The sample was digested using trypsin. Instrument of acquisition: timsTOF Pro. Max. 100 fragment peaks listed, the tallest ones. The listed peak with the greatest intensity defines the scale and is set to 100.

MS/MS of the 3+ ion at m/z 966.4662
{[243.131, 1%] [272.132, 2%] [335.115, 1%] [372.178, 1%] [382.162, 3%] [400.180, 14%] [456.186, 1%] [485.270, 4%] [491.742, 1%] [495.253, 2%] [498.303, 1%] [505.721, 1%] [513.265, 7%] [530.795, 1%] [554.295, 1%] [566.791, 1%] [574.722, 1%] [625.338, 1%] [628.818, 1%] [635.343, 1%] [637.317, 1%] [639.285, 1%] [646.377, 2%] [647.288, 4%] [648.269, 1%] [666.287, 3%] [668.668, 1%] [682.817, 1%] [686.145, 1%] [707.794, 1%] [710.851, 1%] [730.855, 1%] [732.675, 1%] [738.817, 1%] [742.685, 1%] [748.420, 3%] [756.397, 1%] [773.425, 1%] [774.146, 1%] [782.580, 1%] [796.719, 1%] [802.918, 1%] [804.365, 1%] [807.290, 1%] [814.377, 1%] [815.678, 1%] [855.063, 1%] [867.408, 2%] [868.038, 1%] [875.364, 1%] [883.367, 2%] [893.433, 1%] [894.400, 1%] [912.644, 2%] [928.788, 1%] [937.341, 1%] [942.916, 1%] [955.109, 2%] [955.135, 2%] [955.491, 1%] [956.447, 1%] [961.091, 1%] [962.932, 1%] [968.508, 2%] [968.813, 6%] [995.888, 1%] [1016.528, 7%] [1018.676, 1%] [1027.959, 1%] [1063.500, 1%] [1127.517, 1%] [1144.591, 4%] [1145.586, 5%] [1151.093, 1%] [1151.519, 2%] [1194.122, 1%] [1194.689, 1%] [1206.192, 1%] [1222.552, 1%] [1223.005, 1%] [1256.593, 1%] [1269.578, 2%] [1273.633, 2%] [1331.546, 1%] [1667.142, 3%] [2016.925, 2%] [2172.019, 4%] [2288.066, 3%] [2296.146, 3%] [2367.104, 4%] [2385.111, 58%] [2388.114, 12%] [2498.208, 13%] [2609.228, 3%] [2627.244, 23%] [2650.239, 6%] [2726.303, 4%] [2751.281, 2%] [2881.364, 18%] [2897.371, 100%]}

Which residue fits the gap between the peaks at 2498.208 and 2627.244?
The separation is 129.036, consistent with glutamate (E) at residue mass 129.043.

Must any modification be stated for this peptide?
No.

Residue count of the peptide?
25 residues in total.

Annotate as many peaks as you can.
y4 at 498.303; y6 +QF at 773.425; y8 +GW at 1016.528; y9 +Q at 1144.591; y10 +E at 1273.633; y10^2+ at 637.317; y11^2+ +F at 710.851; y13^2+ +LA at 802.918; y19 at 2288.066; y20 +P at 2385.111; y21 +I at 2498.208; y22 +E at 2627.244; y23 +V at 2726.303; b4 at 400.180; b5 +I at 513.265; b12^2+ at 647.288; b23 at 2650.239; b24 +T at 2751.281; y6-NH3 at 756.397; y10-NH3 at 1256.593; y20-H2O at 2367.104; y22-H2O at 2609.228; b5-H2O at 495.253; b15-NH3^2+ at 804.365; a5 at 485.270; precursor at 2897.371; internal-PDSHQT at 666.287; y9 isotope at 1145.586

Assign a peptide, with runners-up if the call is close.
NGVEIPDSHQTDLAFEQGWQFHLTK
Estimated probability: 0.99